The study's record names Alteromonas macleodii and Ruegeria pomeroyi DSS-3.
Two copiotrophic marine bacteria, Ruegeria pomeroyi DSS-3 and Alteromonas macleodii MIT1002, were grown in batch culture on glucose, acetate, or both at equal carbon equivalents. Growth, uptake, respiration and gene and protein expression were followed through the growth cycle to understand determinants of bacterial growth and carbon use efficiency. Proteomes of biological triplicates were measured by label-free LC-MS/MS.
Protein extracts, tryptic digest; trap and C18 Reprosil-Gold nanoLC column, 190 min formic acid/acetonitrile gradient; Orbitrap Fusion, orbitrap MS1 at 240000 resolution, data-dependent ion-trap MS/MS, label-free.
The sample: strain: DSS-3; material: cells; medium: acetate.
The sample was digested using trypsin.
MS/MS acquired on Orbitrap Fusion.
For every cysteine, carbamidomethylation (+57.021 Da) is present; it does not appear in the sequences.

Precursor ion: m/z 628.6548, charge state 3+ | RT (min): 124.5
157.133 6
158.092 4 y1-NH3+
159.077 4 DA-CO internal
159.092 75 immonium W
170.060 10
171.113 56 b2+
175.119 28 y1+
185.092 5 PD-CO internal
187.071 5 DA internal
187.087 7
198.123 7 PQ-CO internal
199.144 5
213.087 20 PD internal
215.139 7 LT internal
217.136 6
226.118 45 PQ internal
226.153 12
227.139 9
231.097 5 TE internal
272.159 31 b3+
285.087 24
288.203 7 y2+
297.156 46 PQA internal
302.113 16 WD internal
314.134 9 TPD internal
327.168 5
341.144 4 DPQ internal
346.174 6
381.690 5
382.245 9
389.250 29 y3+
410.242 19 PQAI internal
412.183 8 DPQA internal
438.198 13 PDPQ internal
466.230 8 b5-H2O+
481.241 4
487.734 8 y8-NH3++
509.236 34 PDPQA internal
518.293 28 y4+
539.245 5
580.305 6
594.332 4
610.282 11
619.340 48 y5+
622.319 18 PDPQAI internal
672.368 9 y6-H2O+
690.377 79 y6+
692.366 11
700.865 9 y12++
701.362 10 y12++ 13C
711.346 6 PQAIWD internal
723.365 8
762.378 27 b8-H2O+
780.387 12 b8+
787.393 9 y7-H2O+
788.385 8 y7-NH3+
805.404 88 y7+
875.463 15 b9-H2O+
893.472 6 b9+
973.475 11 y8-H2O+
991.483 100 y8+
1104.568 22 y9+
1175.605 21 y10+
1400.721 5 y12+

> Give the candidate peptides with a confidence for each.
GLTPDPQAIWDATETLR (confidence 99%)